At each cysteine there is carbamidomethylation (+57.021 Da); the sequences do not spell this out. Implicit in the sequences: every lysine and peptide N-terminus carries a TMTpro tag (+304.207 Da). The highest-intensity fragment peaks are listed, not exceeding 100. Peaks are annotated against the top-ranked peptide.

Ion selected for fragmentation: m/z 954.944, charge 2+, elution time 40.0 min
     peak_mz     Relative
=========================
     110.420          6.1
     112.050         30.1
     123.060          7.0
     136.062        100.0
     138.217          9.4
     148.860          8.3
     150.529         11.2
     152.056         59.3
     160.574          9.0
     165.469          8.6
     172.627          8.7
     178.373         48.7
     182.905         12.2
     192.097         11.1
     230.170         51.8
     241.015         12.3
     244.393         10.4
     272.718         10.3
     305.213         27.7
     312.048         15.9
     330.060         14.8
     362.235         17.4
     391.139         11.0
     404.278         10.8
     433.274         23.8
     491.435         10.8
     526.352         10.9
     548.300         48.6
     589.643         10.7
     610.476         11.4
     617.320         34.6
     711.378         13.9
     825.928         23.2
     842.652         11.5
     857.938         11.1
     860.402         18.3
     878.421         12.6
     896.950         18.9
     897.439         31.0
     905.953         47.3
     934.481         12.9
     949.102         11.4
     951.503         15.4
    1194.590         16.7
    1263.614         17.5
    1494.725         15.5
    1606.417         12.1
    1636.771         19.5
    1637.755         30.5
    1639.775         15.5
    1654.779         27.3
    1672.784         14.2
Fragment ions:
- y6, 951.50
- y9 +GGE, 1194.59
- b1 +G, 362.24
- b2 +A, 433.27
- b3 +D, 548.30
- y6-NH3, 934.48
- y10-H3PO4, 1263.61
- b4-H3PO4, 617.32
- b7-H3PO4, 860.40
- b9-H3PO4^2, 711.38
- p-H3PO4^2, 905.95
- tag ion, 305.21
Top candidate: GADS(+79.97)GGEKEEGAN
Chance of being right: 0.99
Runners-up: none close
Modifications: phosphorylation on S4 | Intensity explained: 28% | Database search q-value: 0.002 | Species: Mus musculus | Neutral mass: 1907.873 Da | Order taken from the database: G5-E7, K8-N13

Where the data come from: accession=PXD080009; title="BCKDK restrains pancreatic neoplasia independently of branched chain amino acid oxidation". organism=Mus musculus. Conditions of this sample: material: pancreas tissue; extract: phosphopeptide enrichment (Fe-NTA). The digest was prepared with trypsin. Fragmentation was carried out by HCD, with Orbitrap Fusion Lumos as the instrument.